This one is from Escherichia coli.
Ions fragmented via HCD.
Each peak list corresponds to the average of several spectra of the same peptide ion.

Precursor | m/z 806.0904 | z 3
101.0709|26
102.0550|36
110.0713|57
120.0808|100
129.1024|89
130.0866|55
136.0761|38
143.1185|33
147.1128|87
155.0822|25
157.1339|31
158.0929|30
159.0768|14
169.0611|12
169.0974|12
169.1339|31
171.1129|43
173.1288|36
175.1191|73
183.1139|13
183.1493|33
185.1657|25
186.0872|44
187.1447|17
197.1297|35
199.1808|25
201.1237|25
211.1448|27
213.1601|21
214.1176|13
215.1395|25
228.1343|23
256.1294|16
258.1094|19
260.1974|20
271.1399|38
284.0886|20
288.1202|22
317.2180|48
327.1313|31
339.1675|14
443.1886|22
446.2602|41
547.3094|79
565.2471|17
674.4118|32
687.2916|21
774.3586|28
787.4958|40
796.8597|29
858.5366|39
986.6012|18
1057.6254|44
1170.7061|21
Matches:
1. ANDAAGDGTTTATVLAQAII[+14.0157]TEGLK (firm, 99%)
Modifications: methylation on I20 | Theoretical neutral mass: 2415.2493 Da | Explained intensity: 48% | Species: Escherichia coli
Ion assignments:
* 101.0709 = imm Q
* 102.0550 = imm E
* 129.1024 = y1-H2O
* 130.0866 = y1-NH3
* 147.1128 = y1
* 158.0929 = a2
* 169.0611 = b2-NH3
* 186.0872 = b2
* 258.1094 = internal DAA
* 260.1974 = y2
* 271.1399 = internal AQA
* 284.0886 = b3-NH3
* 288.1202 = internal TEG
* 317.2180 = y3
* 443.1886 = b5
* 446.2602 = y4
* 547.3094 = y5
* 674.4118 = y6
* 787.4958 = y7
* 858.5366 = y8
* 1057.6254 = y10
* 1170.7061 = y11